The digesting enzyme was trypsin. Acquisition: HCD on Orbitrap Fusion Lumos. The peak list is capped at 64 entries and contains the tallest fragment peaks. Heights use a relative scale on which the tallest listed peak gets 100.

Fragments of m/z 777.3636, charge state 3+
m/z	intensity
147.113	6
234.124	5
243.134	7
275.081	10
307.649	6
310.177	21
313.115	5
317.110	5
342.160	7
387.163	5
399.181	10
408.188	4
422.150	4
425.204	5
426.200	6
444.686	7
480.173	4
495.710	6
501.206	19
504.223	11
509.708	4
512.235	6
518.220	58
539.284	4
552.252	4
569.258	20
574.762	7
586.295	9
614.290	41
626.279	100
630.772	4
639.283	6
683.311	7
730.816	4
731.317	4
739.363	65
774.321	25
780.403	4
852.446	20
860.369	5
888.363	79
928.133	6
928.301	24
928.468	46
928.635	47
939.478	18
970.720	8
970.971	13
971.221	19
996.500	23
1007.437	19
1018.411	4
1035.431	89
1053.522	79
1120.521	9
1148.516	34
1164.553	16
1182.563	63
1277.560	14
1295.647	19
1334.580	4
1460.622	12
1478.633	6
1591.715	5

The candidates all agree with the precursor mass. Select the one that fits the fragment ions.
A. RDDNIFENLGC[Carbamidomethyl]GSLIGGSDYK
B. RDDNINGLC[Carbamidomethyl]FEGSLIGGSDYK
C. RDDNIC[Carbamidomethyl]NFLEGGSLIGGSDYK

The peptide is RDDNIC[Carbamidomethyl]NFLEGGSLIGGSDYK (C).

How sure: very strong
Fragment assignments: y6 at 626.279, b8 at 1035.431, b7 at 888.363, y11 at 1053.522, y7 at 739.363, y12 at 1182.563, b8^2 at 518.220, b5 at 614.290, b9 at 1148.516, b6 at 774.321, y10 at 996.500, y2 at 310.177, y5 at 569.258, y8 at 852.446, b4 at 501.206, y13 at 1295.647, a8 at 1007.437, y9 at 939.478, y12-18 at 1164.553, b10 at 1277.560, b13-18 at 1460.622, C[Carbamidomethyl]N internal at 275.081, a9 at 1120.521, a5 at 586.295, b7^2 at 444.686, LE internal at 243.134, b9^2 at 574.762, b10^2 at 639.283, b13 at 1478.633, b5^2 at 307.649, y4 at 512.235, y1 at 147.113, b14 at 1591.715, b3 at 387.163, y3 at 425.204, GGSD internal at 317.110, a7 at 860.369, b13-18^2 iso1 at 731.317, b8-17^2 at 509.708, b10-17^2 at 630.772, b13-18^2 at 730.816, b11 at 1334.580, C[Carbamidomethyl]NF internal at 422.150, b8-17 at 1018.411